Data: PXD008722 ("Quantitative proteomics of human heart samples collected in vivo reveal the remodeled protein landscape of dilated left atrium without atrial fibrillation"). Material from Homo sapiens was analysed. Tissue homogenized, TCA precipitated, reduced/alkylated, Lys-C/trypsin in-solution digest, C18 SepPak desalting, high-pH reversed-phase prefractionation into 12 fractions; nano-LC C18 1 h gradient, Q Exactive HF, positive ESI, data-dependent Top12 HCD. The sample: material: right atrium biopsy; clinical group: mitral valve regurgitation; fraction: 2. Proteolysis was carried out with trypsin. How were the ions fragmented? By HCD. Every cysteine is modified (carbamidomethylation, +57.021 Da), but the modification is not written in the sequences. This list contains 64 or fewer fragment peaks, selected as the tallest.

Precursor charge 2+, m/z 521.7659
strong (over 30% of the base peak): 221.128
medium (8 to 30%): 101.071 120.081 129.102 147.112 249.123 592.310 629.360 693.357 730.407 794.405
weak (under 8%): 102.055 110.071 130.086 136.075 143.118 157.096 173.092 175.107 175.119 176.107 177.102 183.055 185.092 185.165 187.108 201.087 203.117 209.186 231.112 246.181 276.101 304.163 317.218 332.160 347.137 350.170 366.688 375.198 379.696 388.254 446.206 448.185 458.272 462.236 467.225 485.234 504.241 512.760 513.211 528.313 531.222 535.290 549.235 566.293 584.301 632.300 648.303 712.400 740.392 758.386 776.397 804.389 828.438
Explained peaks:
| m/z | ion |
|---|---|
| 147.11 | y1 |
| 246.18 | y2 |
| 317.22 | y3 |
| 388.25 | y4 |
| 535.29 | y5 |
| 592.31 | y6 |
| 693.36 | y7 |
| 794.41 | y8 |
| 249.12 | b2 |
| 350.17 | b3 |
| 129.10 | y1-18 |
| 130.09 | y1-17 |
| 528.31 | y6-64 |
| 629.36 | y7-64 |
| 730.41 | y8-64 |
| 776.40 | y8-18 |
| 462.24 | y9-18^2 |
| 231.11 | b2-18 |
| 332.16 | b3-18 |
| 221.13 | a2 |
| 512.76 | precursor-18^2 |
| 276.10 | int GM(ox)A |
| 347.14 | int GM(ox)AA |
| 120.08 | imm(F) |
Candidates, best first:
  TFTTGM(ox)AAVK | 99%
Mods: oxidation on M6 | Explained intensity: 74% | Taxon: Homo sapiens